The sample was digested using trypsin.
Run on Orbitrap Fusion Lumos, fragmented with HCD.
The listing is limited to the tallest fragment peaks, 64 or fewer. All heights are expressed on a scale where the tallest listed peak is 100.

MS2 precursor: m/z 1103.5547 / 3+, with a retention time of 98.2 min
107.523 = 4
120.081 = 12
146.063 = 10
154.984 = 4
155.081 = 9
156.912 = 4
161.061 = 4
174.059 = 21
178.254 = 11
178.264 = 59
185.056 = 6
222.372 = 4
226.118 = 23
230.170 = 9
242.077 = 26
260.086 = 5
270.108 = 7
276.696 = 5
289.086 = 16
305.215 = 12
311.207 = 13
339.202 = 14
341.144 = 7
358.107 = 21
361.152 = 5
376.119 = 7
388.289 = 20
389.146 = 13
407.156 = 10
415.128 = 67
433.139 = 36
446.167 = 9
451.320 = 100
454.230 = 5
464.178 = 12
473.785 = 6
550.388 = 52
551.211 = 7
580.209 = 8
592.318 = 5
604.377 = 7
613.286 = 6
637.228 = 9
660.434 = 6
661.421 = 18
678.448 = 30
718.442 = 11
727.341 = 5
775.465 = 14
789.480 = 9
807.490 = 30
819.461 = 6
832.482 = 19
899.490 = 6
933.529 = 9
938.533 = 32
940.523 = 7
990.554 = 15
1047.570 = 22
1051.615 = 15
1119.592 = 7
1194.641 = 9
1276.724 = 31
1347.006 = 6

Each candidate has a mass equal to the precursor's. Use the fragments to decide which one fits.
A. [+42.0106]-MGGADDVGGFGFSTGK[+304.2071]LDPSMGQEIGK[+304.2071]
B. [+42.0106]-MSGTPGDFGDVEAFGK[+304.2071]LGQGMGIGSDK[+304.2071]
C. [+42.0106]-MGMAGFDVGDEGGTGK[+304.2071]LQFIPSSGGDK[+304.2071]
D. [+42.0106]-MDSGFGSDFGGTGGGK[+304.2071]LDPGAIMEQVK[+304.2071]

Option D: [+42.0106]-MDSGFGSDFGGTGGGK[+304.2071]LDPGAIMEQVK[+304.2071]. In terms of matched b and y ions, the counts are 2 for A, 2 for B, 2 for C and 13 for D.

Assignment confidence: confident
Fragment annotation: 451.320 -> y(1) | 415.128 -> b(4)-18 | 550.388 -> y(2) | 433.139 -> b(4) | 938.533 -> y(5) | 1276.724 -> y(9) | 807.490 -> y(4) | 678.448 -> y(3) | 242.077 -> internal DSG-18 | 226.118 -> internal PGA | 174.059 -> b(1) | 358.107 -> b(3)-18 | 661.421 -> y(3)-17 | 289.086 -> b(2) | 1051.615 -> y(6) | 339.202 -> internal PGAI | 389.146 -> internal MEQ | 120.081 -> F immonium | 305.215 -> intact tag | 718.442 -> internal GK[+304.2071]LD | 146.063 -> a(1) | 407.156 -> internal DSGF | 155.081 -> internal PG | 789.480 -> y(4)-18 | 637.228 -> b(6) | 580.209 -> b(5) | 341.144 -> internal DPGA | 270.108 -> internal DPG | 376.119 -> b(3) | 604.377 -> internal GGGK[+304.2071] | 660.434 -> y(3)-18 | 260.086 -> internal DSG